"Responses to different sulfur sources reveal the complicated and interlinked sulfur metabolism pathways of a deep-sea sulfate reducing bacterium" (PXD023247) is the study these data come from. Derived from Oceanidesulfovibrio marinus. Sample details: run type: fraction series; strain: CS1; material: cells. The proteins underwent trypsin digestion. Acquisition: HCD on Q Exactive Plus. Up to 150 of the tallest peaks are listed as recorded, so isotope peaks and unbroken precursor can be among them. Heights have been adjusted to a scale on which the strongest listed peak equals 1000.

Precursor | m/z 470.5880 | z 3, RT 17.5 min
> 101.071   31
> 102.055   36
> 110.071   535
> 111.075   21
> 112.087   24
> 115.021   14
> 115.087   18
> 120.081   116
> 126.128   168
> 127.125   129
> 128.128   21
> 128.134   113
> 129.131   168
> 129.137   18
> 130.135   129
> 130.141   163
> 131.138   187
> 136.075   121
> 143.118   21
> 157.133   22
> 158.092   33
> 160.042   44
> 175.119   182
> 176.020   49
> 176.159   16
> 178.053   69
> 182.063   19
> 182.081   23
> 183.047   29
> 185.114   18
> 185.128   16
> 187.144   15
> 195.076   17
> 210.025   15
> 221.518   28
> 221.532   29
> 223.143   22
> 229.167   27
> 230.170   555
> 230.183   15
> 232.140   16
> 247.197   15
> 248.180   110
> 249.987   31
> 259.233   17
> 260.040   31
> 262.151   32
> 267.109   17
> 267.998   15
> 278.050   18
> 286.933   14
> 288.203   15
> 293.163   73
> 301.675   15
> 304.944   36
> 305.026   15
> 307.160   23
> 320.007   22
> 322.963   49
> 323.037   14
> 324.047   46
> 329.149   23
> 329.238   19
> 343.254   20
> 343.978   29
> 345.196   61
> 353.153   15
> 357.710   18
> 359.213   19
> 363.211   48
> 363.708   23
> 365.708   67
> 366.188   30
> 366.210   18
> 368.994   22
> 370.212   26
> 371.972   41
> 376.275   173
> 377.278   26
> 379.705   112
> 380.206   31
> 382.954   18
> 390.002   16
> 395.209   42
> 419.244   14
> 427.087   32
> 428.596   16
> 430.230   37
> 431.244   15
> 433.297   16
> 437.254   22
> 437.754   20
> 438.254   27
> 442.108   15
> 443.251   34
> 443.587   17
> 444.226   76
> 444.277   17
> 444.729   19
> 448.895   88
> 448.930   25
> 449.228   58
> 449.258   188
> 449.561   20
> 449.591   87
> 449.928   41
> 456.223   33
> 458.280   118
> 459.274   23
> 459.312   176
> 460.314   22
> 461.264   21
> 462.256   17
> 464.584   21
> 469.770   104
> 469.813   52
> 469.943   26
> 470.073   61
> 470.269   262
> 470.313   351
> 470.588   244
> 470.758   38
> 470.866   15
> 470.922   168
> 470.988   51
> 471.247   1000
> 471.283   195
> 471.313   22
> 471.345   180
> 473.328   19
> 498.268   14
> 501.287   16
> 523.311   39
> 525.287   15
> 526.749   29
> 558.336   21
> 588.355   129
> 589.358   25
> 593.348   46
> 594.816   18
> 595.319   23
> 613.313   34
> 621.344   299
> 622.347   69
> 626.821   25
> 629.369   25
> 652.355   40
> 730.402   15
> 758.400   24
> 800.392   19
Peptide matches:
* [TMT6plex]-DLYHEM[Oxidation]K[TMT6plex]	0.99
Molecular formula: C57[13C]8H102N12[15N]2O18S | Precursor mass error: -0.3 ppm | Explained intensity: 48% | Backbone bonds with an ion: 6 of 6 | Observed mass: 1408.742 Da | Termini: one end was not made by the enzyme
Fragment assignments:
imm. E: 102.055
imm. H: 110.071
imm. H isotope: 111.075
tag reporter: 126.128
tag reporter: 127.125
tag reporter: 128.128
tag reporter: 128.134
tag reporter: 129.131
tag reporter: 129.137
tag reporter: 130.135
tag reporter: 130.141
tag reporter: 131.138
imm. Y: 136.075
tag ion: 230.170
b1: 345.196
y4-CH4SO(2+): 363.211
y1: 376.275
y1 isotope: 377.278
b4(2+): 379.705
b4(2+) isotope: 380.206
y4(2+): 395.209
b5(2+): 444.226
b5(2+) isotope: 444.729
precursor-CH4SO(3+): 449.258
precursor-CH4SO(3+) isotope: 449.591
precursor-CH4SO(3+) 2nd isotope: 449.928
b2: 458.280
y2-CH4SO: 459.312
y2-CH4SO isotope: 460.314
precursor-H2O(3+): 464.584
precursor(3+): 470.588
precursor(3+) isotope: 470.922
y2: 523.311
y3-CH4SO: 588.355
y3-CH4SO isotope: 589.358
a3: 593.348
b3: 621.344
b3 isotope: 622.347
y3: 652.355
b4: 758.400